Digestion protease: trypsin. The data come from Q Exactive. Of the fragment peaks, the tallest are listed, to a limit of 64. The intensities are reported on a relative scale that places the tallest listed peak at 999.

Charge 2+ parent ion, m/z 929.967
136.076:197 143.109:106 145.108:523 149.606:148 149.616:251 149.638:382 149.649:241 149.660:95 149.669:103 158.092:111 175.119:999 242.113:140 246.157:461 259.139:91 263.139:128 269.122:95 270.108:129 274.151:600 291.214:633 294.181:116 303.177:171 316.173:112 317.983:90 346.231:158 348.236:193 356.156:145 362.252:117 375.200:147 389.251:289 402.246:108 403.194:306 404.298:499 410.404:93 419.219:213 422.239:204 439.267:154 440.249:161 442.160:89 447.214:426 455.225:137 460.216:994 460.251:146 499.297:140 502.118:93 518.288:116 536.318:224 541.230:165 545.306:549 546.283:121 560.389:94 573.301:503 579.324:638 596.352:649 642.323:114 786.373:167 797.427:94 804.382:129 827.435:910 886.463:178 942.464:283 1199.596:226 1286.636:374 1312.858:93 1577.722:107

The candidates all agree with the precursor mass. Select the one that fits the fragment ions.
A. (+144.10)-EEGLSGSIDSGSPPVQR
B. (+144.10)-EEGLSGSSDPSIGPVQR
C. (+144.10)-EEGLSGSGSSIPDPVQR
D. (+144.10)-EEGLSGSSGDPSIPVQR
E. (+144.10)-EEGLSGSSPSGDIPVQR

It's A: (+144.10)-EEGLSGSIDSGSPPVQR. Count the b and y ions that match: 14 for A, 11 for B, 11 for C, 11 for D and 11 for E.

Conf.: 0.99
Interpreted peaks: 145.108 (intact tag), 158.092 (y1-NH3), 175.119 (y1), 242.113 (internal-GSP), 246.157 (a1), 274.151 (b1), 294.181 (internal-PPV), 303.177 (y2), 375.200 (a2), 402.246 (y3), 403.194 (b2), 422.239 (internal-PPVQ), 460.216 (b3), 499.297 (y4), 545.306 (a4), 573.301 (b4), 579.324 (y5-NH3), 596.352 (y5), 642.323 (b5-H2O), 786.373 (b7-H2O), 804.382 (b7), 827.435 (y8), 942.464 (y9), 1199.596 (y12), 1286.636 (y13)